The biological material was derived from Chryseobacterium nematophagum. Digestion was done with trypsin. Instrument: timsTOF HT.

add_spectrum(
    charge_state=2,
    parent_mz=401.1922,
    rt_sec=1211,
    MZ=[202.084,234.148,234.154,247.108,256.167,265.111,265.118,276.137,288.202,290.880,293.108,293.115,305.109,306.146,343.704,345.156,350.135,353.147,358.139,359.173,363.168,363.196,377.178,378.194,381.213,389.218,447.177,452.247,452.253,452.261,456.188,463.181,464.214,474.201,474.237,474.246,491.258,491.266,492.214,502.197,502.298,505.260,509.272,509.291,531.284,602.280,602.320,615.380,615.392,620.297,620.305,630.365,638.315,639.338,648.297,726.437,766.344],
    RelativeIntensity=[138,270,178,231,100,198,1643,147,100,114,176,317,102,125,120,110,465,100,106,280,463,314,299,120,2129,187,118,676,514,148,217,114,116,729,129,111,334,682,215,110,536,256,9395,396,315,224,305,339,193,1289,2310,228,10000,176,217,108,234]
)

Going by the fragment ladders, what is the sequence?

For precursor m/z 401.1922 and charge 2+: neutral mass 800.370 Da.

y ions: C-terminus first, starting mass water plus a proton (19.018):
y2 234.148: +215.130 = maybe K + S; order not shown
y3 381.213: +147.065 = F
y4 452.253: +71.040 = A
y5 509.272: +57.019 = G
y6 638.315: +129.043 = E
From the last y ion up to MH+: 163.06 = Y

b series read N-terminus first; origin at a proton (1.007):
b2 293.115: +292.108 = maybe E + Y; order not shown
b3 350.135: +57.020 = G

From these steps alone: YEGAF{215.130}.

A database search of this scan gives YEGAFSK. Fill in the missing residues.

The gap of 215.130 is SK, calculated 215.127.
Peptide mass: 800.370 Da (calculated).

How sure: very strong
Identified fragments: 234.148 (y2), 265.118 (a2), 293.115 (b2), 306.146 (int(AFS)), 350.135 (b3), 363.168 (int(GAFS)), 363.196 (y3-H2O), 381.213 (y3), 452.253 (y4), 491.258 (y5-H2O), 509.272 (y5), 620.305 (y6-H2O), 638.315 (y6)